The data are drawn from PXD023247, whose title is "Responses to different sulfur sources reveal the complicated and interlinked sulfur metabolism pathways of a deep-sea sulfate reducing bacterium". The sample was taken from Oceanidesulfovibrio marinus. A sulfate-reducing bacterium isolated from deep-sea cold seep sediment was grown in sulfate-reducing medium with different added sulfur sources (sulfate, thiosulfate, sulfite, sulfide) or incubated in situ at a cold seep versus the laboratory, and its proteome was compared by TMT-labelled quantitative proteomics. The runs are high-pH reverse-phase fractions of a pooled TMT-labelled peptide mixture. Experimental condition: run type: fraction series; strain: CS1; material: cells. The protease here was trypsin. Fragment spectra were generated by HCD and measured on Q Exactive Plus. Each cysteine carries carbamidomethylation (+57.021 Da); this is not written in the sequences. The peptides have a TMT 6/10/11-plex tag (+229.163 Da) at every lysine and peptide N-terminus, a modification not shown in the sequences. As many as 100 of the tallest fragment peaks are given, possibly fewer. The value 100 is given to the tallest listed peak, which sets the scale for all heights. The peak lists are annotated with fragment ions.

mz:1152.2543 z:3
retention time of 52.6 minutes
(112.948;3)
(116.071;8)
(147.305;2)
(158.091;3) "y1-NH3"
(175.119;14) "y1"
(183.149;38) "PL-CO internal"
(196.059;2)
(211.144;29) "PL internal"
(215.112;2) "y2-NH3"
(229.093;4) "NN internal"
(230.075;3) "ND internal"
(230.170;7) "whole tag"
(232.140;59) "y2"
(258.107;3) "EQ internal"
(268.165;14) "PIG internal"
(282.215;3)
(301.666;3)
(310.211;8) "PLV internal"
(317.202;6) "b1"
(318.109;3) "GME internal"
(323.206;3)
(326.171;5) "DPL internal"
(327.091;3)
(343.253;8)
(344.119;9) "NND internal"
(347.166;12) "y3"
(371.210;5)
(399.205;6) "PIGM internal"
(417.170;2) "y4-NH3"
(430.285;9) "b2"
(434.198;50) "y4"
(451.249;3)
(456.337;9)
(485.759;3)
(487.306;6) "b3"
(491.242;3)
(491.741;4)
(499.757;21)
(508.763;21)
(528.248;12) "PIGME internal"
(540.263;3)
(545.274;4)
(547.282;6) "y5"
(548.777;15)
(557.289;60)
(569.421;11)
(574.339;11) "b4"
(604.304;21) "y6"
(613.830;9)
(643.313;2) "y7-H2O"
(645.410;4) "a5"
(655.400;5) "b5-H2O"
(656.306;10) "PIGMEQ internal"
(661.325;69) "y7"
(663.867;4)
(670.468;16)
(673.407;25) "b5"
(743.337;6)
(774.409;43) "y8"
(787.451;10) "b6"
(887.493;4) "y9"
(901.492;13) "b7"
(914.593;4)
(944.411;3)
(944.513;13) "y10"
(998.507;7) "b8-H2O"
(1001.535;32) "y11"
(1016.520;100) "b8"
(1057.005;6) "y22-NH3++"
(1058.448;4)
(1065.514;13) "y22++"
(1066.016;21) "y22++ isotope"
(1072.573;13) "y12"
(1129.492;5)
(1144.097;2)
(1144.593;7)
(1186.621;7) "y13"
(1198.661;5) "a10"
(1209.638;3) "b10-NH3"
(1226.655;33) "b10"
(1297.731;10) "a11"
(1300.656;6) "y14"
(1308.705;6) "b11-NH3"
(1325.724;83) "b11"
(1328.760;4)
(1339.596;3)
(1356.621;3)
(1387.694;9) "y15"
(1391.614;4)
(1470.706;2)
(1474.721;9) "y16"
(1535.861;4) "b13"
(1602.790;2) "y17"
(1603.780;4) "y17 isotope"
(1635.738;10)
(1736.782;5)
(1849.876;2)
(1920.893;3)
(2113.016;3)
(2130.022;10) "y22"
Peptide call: SLGSVNNDPLVPIGMEQSSNNAGGILGGISDGR [almost certain]
Modifications: only the fixed ones
Calculated mass: 3453.7361 Da
Precursor mass error: +1.4 ppm
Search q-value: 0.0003
Taxon: Oceanidesulfovibrio marinus
Residues the ladder does not order: P9-L10, P12-I13, G14-E16